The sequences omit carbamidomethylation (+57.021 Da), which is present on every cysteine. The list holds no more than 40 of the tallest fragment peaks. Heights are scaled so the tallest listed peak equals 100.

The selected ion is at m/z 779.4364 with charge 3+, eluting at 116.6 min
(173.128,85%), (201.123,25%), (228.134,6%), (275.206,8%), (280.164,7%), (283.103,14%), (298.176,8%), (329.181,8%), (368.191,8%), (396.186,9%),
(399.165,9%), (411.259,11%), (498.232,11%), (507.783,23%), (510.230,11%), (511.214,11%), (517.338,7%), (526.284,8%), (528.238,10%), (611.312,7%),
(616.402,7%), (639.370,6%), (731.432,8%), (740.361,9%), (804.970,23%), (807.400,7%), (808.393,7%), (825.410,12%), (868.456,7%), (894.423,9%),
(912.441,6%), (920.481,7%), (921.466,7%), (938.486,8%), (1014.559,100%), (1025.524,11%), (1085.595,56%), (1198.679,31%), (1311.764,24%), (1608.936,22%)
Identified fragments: 1014.56 -> y8 | 173.13 -> a2 | 1085.60 -> y9 | 1198.68 -> y10 | 201.12 -> b2 | 1311.76 -> y11 | 804.97 -> y14^2+ | 507.78 -> y8^2+ | 1608.94 -> y14 | 825.41 -> b8 | 1025.52 -> b10 | 498.23 -> internal PWDV | 411.26 -> internal PSIL | 894.42 -> b9-H2O | 399.17 -> internal PWD | 740.36 -> internal PWDVIE | 275.21 -> y2 | 329.18 -> b3 | 298.18 -> internal PSI | 731.43 -> y6 | 368.19 -> b4-H2O | 616.40 -> y5 | 807.40 -> b8-H2O | 280.16 -> internal PSI-H2O | 517.34 -> y4 | 228.13 -> internal VQ | 912.44 -> b9
Sequences that fit:
1. TVQGNLDPSILLAPWDVIEKK 99%
Elemental formula: C107H174N26O32
Theoretical neutral mass: 2335.2787 Da
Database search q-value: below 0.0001
Protein: Uroporphyrinogen decarboxylase (hemE, A0ABM5LUQ1)
Position in protein: 280-300
Species: Bacillus atrophaeus
Observed mass: 2335.287 Da
Residues the ladder does not order: T1-V2, G4-D7, P14-W15, I18-E19

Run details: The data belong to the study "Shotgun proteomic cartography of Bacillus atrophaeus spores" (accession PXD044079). Taxon: Bacillus atrophaeus ATCC 9372. Experimental condition: strain: ATCC 9372; material: spores; extract: SDS-PAGE single band, trypsin digest. Cleavage enzyme: trypsin. Acquisition instrument: Q Exactive HF.